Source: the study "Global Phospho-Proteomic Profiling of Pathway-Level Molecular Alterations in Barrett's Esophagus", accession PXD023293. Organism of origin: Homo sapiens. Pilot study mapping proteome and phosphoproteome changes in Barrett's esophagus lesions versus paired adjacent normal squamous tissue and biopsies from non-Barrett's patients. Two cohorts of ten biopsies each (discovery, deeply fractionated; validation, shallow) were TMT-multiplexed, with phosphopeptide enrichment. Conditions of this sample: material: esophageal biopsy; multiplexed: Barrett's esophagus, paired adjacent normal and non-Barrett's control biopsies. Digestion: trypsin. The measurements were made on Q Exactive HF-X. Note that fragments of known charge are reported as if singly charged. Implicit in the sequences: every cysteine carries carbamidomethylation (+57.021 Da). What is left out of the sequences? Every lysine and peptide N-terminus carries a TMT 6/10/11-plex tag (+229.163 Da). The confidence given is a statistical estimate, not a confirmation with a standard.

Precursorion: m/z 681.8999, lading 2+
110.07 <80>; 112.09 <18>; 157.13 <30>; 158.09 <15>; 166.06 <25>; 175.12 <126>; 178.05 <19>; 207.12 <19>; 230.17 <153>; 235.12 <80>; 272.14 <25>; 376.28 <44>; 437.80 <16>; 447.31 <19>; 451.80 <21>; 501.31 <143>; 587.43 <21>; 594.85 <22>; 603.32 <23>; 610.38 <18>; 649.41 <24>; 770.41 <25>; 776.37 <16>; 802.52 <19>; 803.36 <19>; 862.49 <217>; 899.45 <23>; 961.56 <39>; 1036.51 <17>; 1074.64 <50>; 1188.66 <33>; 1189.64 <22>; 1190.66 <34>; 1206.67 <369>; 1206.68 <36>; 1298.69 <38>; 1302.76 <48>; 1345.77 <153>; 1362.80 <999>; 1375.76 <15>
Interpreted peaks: 175.12 (y1 +R), 501.31 (y4 +VLN), 776.37 (y6 +CD), 587.43 (b1 +K), 862.49 (b3 +CD), 961.56 (b4 +V), 1074.64 (b5 +L), 594.85 (b6^2+ +N), 158.09 (y1-17), 272.14 (y2-17), 1362.80 (precursor), 112.09 (Imm-R-17), 230.17 (intact tag)
Proposed sequence: KCDVLNR
Estimated probability: 98%
Modified residues: only the fixed ones
Formula: C52[13C]8H105N15[15N]2O16S
Error: -0.2 ppm
Share of listed intensity explained: 59%
Taxon: Homo sapiens